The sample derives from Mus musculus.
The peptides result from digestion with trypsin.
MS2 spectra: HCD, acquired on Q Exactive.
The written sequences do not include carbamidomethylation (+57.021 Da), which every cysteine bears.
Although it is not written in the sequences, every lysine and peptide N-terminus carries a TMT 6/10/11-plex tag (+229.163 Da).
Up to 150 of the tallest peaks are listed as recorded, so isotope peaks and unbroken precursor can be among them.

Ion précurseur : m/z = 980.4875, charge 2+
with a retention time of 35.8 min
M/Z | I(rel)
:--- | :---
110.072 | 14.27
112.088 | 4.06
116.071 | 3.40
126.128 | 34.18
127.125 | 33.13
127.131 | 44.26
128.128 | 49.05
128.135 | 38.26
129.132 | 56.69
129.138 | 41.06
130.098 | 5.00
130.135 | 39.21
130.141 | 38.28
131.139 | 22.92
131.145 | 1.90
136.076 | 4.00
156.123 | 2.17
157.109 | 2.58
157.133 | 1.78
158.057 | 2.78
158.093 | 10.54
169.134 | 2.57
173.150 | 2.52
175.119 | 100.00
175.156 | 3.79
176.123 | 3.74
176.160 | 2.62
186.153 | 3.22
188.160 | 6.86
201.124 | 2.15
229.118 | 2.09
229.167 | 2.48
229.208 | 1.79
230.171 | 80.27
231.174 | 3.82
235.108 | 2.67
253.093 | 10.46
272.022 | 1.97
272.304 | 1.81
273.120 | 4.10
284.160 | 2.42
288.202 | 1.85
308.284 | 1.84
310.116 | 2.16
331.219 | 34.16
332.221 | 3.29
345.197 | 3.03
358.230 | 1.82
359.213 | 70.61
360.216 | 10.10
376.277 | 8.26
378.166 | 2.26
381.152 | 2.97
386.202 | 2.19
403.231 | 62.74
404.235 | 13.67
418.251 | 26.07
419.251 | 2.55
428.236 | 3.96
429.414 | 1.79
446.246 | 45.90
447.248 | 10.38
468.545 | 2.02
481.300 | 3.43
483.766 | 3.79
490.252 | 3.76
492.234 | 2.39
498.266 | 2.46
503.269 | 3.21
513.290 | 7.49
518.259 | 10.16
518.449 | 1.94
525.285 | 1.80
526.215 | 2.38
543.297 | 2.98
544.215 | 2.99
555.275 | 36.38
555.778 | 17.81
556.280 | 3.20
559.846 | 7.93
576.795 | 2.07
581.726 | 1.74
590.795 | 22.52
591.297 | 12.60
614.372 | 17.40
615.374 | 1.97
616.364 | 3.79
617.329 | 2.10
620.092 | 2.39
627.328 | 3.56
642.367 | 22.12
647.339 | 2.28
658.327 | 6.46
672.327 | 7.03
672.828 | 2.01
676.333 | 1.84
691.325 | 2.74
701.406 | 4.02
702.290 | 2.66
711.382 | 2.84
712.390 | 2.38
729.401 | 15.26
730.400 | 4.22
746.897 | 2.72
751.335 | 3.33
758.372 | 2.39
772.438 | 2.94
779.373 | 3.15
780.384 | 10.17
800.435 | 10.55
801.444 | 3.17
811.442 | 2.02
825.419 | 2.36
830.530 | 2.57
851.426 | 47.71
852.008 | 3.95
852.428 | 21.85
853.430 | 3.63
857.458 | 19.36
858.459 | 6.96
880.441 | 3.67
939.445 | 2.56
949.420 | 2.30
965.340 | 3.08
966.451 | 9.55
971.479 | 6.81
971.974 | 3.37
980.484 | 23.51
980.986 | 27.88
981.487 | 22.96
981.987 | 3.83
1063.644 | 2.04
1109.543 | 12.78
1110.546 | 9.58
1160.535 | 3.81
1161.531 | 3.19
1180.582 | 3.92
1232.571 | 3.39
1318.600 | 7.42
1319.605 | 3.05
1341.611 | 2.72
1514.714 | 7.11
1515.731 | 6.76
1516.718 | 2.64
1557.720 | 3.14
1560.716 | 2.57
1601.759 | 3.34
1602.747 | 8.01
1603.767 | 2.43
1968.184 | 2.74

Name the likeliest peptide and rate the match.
{"ESPVSAGHDAYVDLDR": "99%"}

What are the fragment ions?
175.119 → y(1)
230.171 → intact tag
359.213 → b(1)
403.231 → y(3)
129.132 → tag reporter
128.128 → tag reporter
851.426 → y(7)
446.246 → b(2)
127.131 → tag reporter
129.138 → tag reporter
130.135 → tag reporter
130.141 → tag reporter
128.135 → tag reporter
555.275 → b(9)^2
126.128 → tag reporter
331.219 → a(1)
127.125 → tag reporter
980.986 → p^2 M+1
418.251 → a(2)
980.484 → p^2
981.487 → p^2 M+2
131.139 → tag reporter
590.795 → b(10)^2
642.367 → b(4)
852.428 → y(7) M+1
857.458 → b(7)
555.778 → b(9)^2 M+1
614.372 → a(4)
729.401 → b(5)
110.072 → immonium H
404.235 → y(3) M+1
1109.543 → b(9)
591.297 → b(10)^2 M+1
800.435 → b(6)
158.093 → y(1)-NH3
253.093 → int. HD
447.248 → b(2) M+1
780.384 → y(6)
518.259 → y(4)
360.216 → b(1) M+1
1110.546 → b(9) M+1
966.451 → y(8)
1318.600 → y(12)
1514.714 → y(14)
672.327 → b(11)^2
858.459 → b(7) M+1
971.479 → p-H2O^2
730.400 → b(5) M+1
273.120 → y(2)-NH3
112.088 → immonium R-NH3
701.406 → a(5)
136.076 → immonium Y
428.236 → b(2)-H2O
1180.582 → b(10)
981.987 → p^2 M+3
231.174 → intact tag M+1
1160.535 → y(10)
176.123 → y(1) M+1
853.430 → y(7) M+2
971.974 → p-H2O^2 M+1
1601.759 → y(15)
332.221 → a(1) M+1
556.280 → b(9)^2 M+2
1161.531 → y(10) M+1
801.444 → b(6) M+1
779.373 → b(13)^2
1319.605 → y(12) M+1
543.297 → b(3)
381.152 → int. AGHD
772.438 → a(6)
711.382 → b(5)-H2O
235.108 → int. AY
157.109 → y(1)-H2O
419.251 → a(2) M+1
284.160 → int. SPV
712.390 → b(5)-H2O M+1
949.420 → y(8)-NH3
378.166 → int. YVD
386.202 → y(3)-NH3
310.116 → int. GHD
201.124 → int. DL-CO
617.329 → y(5)
229.118 → int. DL
672.828 → b(11)^2 M+1
615.374 → a(4) M+1
131.145 → tag reporter
525.285 → b(3)-H2O

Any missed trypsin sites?
The peptide contains none.